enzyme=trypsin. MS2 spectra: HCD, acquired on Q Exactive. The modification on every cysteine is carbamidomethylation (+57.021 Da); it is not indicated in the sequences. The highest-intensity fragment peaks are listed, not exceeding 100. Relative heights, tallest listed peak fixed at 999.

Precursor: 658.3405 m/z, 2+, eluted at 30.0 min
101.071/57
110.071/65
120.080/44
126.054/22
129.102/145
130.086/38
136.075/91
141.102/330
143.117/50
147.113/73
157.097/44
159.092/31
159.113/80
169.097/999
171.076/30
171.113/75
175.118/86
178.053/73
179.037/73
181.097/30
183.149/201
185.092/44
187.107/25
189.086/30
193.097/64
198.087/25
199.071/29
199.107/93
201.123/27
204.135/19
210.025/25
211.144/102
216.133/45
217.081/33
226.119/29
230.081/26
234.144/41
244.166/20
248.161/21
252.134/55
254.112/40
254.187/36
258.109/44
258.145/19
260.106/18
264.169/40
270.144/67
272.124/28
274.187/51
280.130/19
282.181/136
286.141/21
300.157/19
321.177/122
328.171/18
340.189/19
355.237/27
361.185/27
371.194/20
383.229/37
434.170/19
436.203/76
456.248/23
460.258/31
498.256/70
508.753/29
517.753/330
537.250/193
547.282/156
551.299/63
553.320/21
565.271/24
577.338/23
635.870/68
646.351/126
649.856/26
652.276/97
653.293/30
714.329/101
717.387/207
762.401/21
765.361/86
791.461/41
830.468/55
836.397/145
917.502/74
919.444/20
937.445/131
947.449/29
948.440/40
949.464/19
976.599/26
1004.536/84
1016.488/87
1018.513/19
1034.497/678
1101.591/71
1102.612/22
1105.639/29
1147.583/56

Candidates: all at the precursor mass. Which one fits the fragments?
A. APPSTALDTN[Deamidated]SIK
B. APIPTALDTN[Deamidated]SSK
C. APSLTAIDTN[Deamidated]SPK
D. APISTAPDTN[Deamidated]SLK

Candidate B, APIPTALDTN[Deamidated]SSK.

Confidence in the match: high, 99%
Fragment ions: y1-H2O at 129.102; y1-NH3 at 130.086; a2 at 141.102; y1 at 147.113; b2 at 169.097; internal-PT-CO at 171.113; internal-PT-H2O at 181.097; internal-PI-CO at 183.149; internal-DT-CO at 189.086; internal-DT-H2O at 199.071; internal-PT at 199.107; internal-PI at 211.144; y2-H2O at 216.133; internal-DT at 217.081; y2 at 234.144; internal-PTA-H2O at 252.134; a3 at 254.187; b3-H2O at 264.169; internal-PTA at 270.144; b3 at 282.181; internal-ALD at 300.157; y3 at 321.177; internal-IPTA at 383.229; y4 at 436.203; internal-PTALD at 498.256; y10²⁺ at 517.753; y5 at 537.250; y6 at 652.276; y7 at 765.361; y8 at 836.397; y9 at 937.445; y10-H2O at 1016.488; y10 at 1034.497; y11 at 1147.583